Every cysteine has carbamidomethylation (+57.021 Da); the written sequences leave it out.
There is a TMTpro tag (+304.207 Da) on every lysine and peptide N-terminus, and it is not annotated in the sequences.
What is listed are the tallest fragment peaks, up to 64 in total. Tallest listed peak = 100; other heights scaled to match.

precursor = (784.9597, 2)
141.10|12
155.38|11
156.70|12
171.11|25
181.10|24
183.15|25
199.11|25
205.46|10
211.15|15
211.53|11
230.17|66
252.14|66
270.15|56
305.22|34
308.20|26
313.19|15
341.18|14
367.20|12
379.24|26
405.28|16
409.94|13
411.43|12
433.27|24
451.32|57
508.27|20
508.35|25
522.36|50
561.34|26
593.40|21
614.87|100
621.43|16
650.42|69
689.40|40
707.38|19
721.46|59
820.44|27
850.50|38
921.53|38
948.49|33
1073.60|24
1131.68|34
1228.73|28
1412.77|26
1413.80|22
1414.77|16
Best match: QQQMQLGK
Probability correct: 98%
Calculated mass: 1567.9001 Da | Error: +3.0 ppm | Matched intensity: 22% | Bond coverage: 7 of 7 | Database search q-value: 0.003 | From protein: Histone deacetylase 5 (Hdac5, Q9Z2V6) | Protein positions: 516-523 | Protein's organism: Mus musculus | Measured neutral mass: 1567.905 Da
Annotated peaks: cleaved tag 305.22 | a1 405.28 | b1 433.27 | y1 451.32 | y2 508.35 | b2 561.34 | y3 621.43 | b3 689.40 | b4 820.44 | b5 948.49

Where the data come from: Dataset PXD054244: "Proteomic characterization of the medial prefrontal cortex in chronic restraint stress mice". Organism: Mus musculus. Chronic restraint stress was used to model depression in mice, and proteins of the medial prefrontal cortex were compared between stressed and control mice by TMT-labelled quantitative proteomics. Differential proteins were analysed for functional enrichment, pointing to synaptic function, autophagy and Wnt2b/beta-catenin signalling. Recorded for this sample: material: medial prefrontal cortex. Peptides were generated by digestion with trypsin. Mass spectrometer: Orbitrap Fusion Lumos.